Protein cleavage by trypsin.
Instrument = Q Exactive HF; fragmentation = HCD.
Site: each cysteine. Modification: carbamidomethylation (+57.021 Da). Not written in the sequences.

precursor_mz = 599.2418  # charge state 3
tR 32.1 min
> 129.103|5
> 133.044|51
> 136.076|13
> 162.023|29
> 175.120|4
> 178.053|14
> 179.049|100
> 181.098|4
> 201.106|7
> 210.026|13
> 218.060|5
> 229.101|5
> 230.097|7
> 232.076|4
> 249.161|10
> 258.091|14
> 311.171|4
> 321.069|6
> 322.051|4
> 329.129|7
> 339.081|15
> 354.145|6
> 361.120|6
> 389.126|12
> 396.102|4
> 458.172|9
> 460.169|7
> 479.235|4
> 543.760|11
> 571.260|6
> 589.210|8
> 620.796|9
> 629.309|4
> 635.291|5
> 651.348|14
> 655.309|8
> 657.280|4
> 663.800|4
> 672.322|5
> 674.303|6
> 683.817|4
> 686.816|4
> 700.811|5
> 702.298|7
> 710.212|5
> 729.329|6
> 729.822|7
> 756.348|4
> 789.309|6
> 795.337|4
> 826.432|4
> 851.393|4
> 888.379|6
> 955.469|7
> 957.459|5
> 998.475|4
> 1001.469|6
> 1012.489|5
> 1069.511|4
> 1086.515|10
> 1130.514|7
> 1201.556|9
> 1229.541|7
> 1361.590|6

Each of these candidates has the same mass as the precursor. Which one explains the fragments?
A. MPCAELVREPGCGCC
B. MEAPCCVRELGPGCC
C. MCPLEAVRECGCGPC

Option: A; peptide: MPCAELVREPGCGCC.

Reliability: 0.99
Fragment annotation:
imm(C(cam))	133.044
y(1)	179.049
a(2)	201.106
b(2)	229.101
y(2)-18	321.069
int(PCA)	329.129
y(2)	339.081
int(CAE)	361.120
y(3)	396.102
int(PCAE)	458.172
b(4)	460.169
b(8)^2	479.235
b(9)^2	543.760
int(PCAEL)	571.260
b(5)	589.210
b(11)^2	620.796
a(6)	674.303
b(12)^2	700.811
b(6)	702.298
y(6)	710.212
b(13)^2	729.329
b(8)	957.459
b(9)	1086.515